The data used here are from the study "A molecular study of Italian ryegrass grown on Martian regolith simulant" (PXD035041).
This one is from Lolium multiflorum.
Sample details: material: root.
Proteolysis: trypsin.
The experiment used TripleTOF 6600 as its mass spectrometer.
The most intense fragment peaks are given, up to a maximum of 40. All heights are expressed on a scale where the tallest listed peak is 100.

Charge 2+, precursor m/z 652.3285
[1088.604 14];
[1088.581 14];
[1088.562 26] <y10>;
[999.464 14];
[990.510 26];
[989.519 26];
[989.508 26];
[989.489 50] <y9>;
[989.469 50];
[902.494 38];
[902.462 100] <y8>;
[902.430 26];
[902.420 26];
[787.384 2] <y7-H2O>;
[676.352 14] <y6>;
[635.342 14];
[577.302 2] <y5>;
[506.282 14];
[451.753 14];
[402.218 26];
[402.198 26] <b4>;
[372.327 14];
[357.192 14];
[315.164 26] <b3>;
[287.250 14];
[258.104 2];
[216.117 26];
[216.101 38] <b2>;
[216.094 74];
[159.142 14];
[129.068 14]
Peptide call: TNVSPEVAETTR, good, 90%
Formula: C53H90N16O22; Monoisotopic mass: 1302.6416 Da; Precursor mass error: +0.7 ppm; Share of listed intensity explained: 36%; Backbone bonds with an ion: 5 of 11; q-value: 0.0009; Precursor neutral mass: 1302.642 Da